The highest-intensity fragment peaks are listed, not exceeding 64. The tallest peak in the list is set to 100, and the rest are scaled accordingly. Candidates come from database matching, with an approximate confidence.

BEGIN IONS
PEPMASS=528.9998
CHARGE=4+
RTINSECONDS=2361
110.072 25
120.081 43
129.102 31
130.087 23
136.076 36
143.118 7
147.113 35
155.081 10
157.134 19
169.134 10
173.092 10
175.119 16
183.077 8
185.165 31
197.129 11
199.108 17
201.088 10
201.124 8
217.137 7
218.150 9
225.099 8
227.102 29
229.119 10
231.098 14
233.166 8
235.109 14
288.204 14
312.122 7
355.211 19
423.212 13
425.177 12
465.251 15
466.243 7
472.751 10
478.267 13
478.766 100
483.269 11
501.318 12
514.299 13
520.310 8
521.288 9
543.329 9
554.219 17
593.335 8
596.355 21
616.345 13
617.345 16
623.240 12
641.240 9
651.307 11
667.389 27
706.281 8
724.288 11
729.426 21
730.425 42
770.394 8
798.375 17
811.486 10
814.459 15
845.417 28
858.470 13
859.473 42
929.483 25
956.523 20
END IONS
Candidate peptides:
  ASHEESTEEALDFALQHAK: 0.99
Precursor error: -2.8 ppm | Intensity explained: 33% | Bond coverage: 10 of 18 | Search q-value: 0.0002 | Observed mass: 2111.970 Da | Order not fixed by the main ion series: A1-E4, S6-L11
Peak identities: 120.081 is F immonium, 147.113 is y1, 129.102 is y1-H2O, 667.389 is y6, 929.483 is y8, 110.072 is H immonium, 130.087 is y1-NH3, 596.355 is y5, 355.211 is y3, 554.219 is b5, 465.251 is y8²⁺, 814.459 is y7, 425.177 is b4, 623.240 is b6-H2O, 483.269 is y4, 724.288 is b7-H2O, 218.150 is y2, 201.124 is y2-NH3, 466.243 is y4-NH3, 312.122 is b6-H2O²⁺
Likely co-fragmented peptide: VPELDLVNR (2+), giving 175.119 is y1, 197.129 is b2, 501.318 is y4, 616.345 is y5, 729.426 is y6, 858.470 is y7

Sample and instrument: The peptides result from digestion with trypsin. The data were collected using HCD fragmentation.